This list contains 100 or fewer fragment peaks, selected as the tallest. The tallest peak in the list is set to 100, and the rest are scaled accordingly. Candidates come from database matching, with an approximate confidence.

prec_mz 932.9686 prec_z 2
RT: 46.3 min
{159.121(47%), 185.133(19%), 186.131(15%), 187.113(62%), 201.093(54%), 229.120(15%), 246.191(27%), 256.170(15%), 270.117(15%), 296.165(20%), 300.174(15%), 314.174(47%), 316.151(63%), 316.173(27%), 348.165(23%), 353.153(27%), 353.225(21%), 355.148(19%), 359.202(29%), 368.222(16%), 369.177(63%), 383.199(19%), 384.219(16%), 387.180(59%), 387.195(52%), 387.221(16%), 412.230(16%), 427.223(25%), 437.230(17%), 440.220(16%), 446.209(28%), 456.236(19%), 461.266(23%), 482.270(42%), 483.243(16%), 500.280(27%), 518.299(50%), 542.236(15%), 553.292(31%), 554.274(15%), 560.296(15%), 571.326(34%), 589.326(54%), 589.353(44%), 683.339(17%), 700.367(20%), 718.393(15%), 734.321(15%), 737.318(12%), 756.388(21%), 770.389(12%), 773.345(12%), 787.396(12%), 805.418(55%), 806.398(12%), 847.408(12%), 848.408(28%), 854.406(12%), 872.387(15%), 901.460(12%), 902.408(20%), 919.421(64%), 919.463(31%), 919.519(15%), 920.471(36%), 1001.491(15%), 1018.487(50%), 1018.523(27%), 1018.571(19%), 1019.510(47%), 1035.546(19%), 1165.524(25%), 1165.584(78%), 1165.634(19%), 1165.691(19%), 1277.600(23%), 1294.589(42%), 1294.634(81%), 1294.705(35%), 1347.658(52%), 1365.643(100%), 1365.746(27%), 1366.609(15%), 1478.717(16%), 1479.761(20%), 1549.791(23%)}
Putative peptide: SVEALAEFVNSEAGTNVK - 99%
Mods: none | Chemical formula: C80H129N21O30 | Monoisotopic mass: 1863.9214 Da | Error: +0.7 ppm | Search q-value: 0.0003
Peak labels:
1365.643,y13
1294.634,y12
1165.584,y11
316.151,b3
369.177,b4-H2O
187.113,b2
387.180,b4
805.418,y8
589.326,y6
1347.658,b13
518.299,y5
314.174,internal EAL
482.270,b5-H2O
920.471,y9 iso1
571.326,b6
919.463,y9
553.292,b6-H2O
246.191,y2
500.280,b5
1018.523,y10
1277.600,y12-NH3
1549.791,y15
461.266,y4
700.367,b7
902.408,y9-NH3
296.165,internal EAL-H2O
185.133,internal AL
683.339,y13 2+
1478.717,y14
718.393,y7
1001.491,y10-NH3
229.120,internal VE
256.170,internal ALA
847.408,b8
901.460,y9-H2O
787.396,y8-H2O

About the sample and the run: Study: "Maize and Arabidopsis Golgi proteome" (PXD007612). Species listed for the study: Arabidopsis thaliana and Zea mays. Protease used: trypsin. Spectra were acquired on TripleTOF 5600.